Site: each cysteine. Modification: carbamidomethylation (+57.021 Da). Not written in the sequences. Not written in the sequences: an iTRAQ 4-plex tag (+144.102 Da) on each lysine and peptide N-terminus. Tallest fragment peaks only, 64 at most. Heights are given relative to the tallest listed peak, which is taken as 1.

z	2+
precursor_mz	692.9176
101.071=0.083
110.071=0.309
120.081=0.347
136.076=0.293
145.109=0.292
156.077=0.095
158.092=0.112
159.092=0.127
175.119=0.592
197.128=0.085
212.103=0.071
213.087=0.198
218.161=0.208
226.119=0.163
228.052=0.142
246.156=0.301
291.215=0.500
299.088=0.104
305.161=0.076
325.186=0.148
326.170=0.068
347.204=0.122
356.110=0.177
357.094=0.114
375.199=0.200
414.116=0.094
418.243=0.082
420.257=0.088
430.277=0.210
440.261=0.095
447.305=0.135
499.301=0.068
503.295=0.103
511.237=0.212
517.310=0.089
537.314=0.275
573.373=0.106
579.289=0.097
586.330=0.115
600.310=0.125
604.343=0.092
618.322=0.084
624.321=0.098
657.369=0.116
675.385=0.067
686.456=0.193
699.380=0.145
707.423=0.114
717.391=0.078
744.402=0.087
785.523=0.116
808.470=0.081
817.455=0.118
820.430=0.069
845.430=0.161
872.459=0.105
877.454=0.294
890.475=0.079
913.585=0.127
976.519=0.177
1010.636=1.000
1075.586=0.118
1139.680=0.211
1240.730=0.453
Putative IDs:
  TEPQVLATLLR - near certain
Chemical formula: C59[13C]3H109N16[15N]O18 | Precursor error: -0.1 ppm | Matched intensity: 37% | Bonds covered: 7 of 10 | Species: Mus musculus
Interpreted peaks: 175.119 = y1; 573.373 = y5; 686.456 = y6; 785.523 = y7; 913.585 = y8; 1010.636 = y9; 1139.680 = y10; 246.156 = b1; 375.199 = b2; 600.310 = b4; 699.380 = b5; 158.092 = y1-NH3; 218.161 = a1; 347.204 = a2; 325.186 = int. PQV; 101.071 = imm(Q); 145.109 = cleaved tag

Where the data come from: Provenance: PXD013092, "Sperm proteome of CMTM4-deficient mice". Species of origin: Mus musculus. Digestion enzyme: trypsin. The peptides were measured on Q Exactive.